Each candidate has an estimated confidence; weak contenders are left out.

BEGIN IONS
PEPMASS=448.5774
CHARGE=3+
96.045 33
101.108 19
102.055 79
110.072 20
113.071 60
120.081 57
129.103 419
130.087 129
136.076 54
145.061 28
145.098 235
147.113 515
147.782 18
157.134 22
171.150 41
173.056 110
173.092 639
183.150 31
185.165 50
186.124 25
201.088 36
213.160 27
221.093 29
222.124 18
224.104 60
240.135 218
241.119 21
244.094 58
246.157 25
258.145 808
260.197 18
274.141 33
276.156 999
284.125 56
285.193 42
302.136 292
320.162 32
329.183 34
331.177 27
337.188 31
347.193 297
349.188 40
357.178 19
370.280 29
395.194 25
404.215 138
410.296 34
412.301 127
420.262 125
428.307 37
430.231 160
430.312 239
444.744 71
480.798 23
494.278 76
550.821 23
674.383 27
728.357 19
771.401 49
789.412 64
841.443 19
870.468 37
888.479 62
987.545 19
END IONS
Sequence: (+42.01)-HYIVIPMTAEK (prob. 90%)
Modified residues: acetylation on the N-terminus
Elemental formula: C62H98N14O17S
Monoisotopic mass: 1342.6955 Da
Error: +11.0 ppm
Matched intensity: 71%
Bonds covered: 5 of 10
Stretches of unproven order: H1-I3, I5-T8
Annotated peaks: 147.113 -> y1 +K | 276.156 -> y2 +E | 347.193 -> y3 +A | 789.412 -> y7 | 888.479 -> y8 +V | 444.744 -> y8 2+ | 129.103 -> y1-H2O | 130.087 -> y1-NH3 | 258.145 -> y2-H2O | 329.183 -> y3-H2O | 430.231 -> y4-H2O | 771.401 -> y7-H2O | 870.468 -> y8-H2O | 145.098 -> internal TA-CO | 173.092 -> internal TA | 185.165 -> internal IV-CO | 201.088 -> internal AE | 213.160 -> internal IV | 284.125 -> internal TAE-H2O | 302.136 -> internal TAE | 101.108 -> imm(K) | 102.055 -> imm(E) | 110.072 -> imm(H) | 136.076 -> imm(Y)

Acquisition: Sample: Borreliella burgdorferi. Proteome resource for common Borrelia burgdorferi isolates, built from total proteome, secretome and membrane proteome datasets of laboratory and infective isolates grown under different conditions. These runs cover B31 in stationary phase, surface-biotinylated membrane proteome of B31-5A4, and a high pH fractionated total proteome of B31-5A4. Recorded for this sample: run type: fraction series; strain: B31-5A4; extract: total proteome, high pH reversed-phase fractionation; fraction: fraction 7.